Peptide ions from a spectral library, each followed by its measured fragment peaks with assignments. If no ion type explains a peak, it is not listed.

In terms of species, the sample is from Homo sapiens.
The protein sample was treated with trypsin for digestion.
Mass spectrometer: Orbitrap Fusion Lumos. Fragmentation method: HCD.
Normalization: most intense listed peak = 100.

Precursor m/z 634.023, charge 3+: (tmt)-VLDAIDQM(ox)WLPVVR
159.092, 27 "imm(W)"; 169.134, 5 "PV-CO internal"; 175.119, 18 "y1"; 197.129, 5 "PV internal"; 230.170, 8 "cleaved tag"; 244.093, 11 "DQ internal"; 257.161, 6 "y2-NH3"; 274.188, 6 "y2"
329.240, 10 "b1"; 373.257, 5 "y3"; 442.323, 7 "b2"; 453.283, 12 "y4-NH3"; 470.309, 100 "y4"; 557.350, 50 "b3"; 583.393, 37 "y5"; 612.692, 6 "precursor-CH4SO 3+"
628.387, 90 "b4"; 713.476, 7 "a5"; 741.470, 44 "b5"; 769.472, 59 "y6"; 852.508, 16 "y7-CH4SO"; 856.497, 40 "b6"; 916.507, 9 "y7"; 980.566, 5 "y8-CH4SO"
984.553, 19 "b7"; 1067.590, 5 "b8-CH4SO"; 1095.592, 6 "y9-CH4SO"; 1131.589, 12 "b8"
Probability correct: 0.99

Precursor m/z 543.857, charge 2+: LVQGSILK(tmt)
158.093, 2 "QG-CO internal"; 185.165, 41 "a2"; 186.087, 9 "QG internal"; 213.160, 9 "b2"; 228.134, 5 "VQ internal"; 230.170, 19 "cleaved tag"; 255.109, 12 "QGS-H2O internal"; 273.120, 6 "QGS internal"
285.154, 2 "VQG internal"; 341.219, 2 "b3"; 376.276, 79 "y1"; 428.777, 34 "y6-H2O 2+"; 489.360, 100 "y2"; 602.443, 25 "y3"; 689.475, 28 "y4"; 728.489, 3 "y5-H2O"
746.496, 67 "y5"; 856.538, 4 "y6-H2O"; 857.527, 17 "y6-NH3"; 874.554, 20 "y6"
Probability correct: 0.99